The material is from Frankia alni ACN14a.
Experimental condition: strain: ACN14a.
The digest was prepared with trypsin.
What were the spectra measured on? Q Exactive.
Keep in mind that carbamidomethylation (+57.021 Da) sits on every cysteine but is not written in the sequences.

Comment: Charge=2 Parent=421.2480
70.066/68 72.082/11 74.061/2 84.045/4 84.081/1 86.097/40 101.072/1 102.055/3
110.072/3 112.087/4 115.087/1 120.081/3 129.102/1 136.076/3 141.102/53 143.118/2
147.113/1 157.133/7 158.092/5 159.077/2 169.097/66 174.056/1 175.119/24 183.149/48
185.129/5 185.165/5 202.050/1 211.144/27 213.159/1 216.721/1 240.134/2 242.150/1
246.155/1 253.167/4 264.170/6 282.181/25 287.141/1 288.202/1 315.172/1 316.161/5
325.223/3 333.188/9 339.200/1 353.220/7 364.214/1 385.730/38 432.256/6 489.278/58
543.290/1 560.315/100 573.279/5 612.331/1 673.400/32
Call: APLAGVSAR - 99%
Mods: none
Molecular formula: C36H64N12O11
Calculated mass: 840.4818 Da
Matched intensity: 93%
Bond coverage: 8 of 8
Protein match: Peptidase (FRAAL0640, Q0RSY9)
Position in protein: 174-182
Interpreted peaks: [(70.066, "imm(P)"), (72.082, "imm(V)"), (86.097, "imm(L/I)"), (112.087, "imm(R-NH3)"), (141.102, "a2"), (157.133, "LA-CO internal"), (158.092, "y1-NH3"), (159.077, "SA internal"), (169.097, "b2"), (175.119, "y1"), (183.149, "PL-CO internal"), (185.129, "LA internal"), (211.144, "PL internal"), (242.150, "LAG internal"), (246.155, "y2"), (264.170, "b3-H2O"), (282.181, "b3"), (316.161, "y3-NH3"), (325.223, "a4"), (333.188, "y3"), (339.200, "PLAG internal"), (353.220, "b4"), (385.730, "y8++"), (432.256, "y4"), (489.278, "y5"), (543.290, "y6-NH3"), (560.315, "y6"), (673.400, "y7")]